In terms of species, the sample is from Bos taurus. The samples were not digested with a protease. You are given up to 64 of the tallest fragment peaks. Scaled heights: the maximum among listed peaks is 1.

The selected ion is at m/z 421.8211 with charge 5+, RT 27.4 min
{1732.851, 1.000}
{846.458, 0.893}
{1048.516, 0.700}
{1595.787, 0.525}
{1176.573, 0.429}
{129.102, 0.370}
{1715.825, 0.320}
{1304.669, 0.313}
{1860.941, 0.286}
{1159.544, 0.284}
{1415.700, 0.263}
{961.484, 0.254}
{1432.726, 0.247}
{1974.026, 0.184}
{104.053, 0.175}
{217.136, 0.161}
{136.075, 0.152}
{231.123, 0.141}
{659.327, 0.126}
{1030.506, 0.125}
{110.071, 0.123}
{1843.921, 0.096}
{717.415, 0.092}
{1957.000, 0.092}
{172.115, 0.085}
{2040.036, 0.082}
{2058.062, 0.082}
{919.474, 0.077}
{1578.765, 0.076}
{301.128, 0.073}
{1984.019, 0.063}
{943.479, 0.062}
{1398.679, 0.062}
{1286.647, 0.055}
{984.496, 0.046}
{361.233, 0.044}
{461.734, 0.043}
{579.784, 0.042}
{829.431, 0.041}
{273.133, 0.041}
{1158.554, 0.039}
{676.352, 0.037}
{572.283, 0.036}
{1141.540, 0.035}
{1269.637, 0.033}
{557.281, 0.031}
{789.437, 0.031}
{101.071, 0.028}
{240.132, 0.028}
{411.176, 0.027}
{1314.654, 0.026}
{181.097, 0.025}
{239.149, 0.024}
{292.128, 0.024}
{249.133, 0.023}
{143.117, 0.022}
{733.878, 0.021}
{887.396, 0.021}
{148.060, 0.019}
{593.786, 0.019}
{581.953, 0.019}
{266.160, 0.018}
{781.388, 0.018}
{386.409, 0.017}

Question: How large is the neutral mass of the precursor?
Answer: Computed: 2104.069 Da. Method: (m/z − 1.00728) × 5.

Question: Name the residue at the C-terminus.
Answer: That is glutamate (E).

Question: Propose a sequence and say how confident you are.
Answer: MIKHYQKQSDGLCRRLE
Estimated probability: 99%
Alternatives: none in contention

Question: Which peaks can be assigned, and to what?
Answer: 148.060 (y1) | 676.352 (y5) | 789.437 (y6) | 846.458 (y7) | 961.484 (y8) | 1048.516 (y9) | 1176.573 (y10) | 1304.669 (y11) | 1432.726 (y12) | 1595.787 (y13) | 1732.851 (y14) | 1860.941 (y15) | 1974.026 (y16) | 659.327 (y5-NH3) | 829.431 (y7-NH3) | 943.479 (y8-H2O) | 1030.506 (y9-H2O) | 1158.554 (y10-H2O) | 1159.544 (y10-NH3) | 579.784 (y10-H2O²⁺) | 1286.647 (y11-H2O) | 1415.700 (y12-NH3) | 1578.765 (y13-NH3) | 1715.825 (y14-NH3) | 1843.921 (y15-NH3) | 1957.000 (y16-NH3) | 217.136 (a2) | 266.160 (int KH) | 273.133 (int HY-CO) | 292.128 (int YQ) | 301.128 (int HY) | 557.281 (int KHYQ) | 101.071 (immonium Q) | 104.053 (immonium M) | 110.071 (immonium H) | 136.075 (immonium Y)

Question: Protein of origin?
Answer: Tyrosine-protein kinase (Lyn, D4QGC1), residues 207 to 223; the same sequence is also encoded elsewhere (other genes: 1).